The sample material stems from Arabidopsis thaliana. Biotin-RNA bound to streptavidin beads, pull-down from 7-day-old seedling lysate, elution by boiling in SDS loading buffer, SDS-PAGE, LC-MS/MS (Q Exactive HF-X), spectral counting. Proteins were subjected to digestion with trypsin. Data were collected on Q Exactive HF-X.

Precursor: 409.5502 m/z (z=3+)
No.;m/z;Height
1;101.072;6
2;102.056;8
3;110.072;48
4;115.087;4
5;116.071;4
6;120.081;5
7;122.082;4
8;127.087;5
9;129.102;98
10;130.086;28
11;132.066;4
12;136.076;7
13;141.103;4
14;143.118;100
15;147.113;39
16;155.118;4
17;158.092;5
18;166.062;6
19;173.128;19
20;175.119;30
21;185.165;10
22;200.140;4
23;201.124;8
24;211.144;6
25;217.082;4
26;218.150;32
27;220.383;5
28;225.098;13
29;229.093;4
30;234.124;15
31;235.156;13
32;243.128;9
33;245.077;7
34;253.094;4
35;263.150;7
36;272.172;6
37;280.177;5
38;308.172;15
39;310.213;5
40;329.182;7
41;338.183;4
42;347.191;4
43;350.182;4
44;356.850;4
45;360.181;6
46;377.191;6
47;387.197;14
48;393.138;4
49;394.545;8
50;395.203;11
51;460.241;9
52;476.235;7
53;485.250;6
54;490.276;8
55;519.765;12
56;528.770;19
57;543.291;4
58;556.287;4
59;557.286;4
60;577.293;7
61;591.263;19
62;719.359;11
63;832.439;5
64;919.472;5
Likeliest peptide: (+57.02)-LHSIKDEEAK (moderate, 70%) or something unlisted (very weak, 30%)
Neutral mass: 1225.629 Da
Annotation:
147.113  y1
218.150  y2
347.191  y3
476.235  y4
591.263  y5
719.359  y6
360.181  y6^2
832.439  y7
919.472  y8
460.241  y8^2
528.770  y9^2
308.172  b2
395.203  b3
129.102  y1-H2O
130.086  y1-NH3
200.140  y2-H2O
201.124  y2-NH3
329.182  y3-H2O
519.765  y9-H2O^2
377.191  b3-H2O
490.276  b4-H2O
143.118  a1
280.177  a2
217.082  internal DE-CO
225.098  internal HS
245.077  internal DE
338.183  internal HSI
102.056  immonium E
110.072  immonium H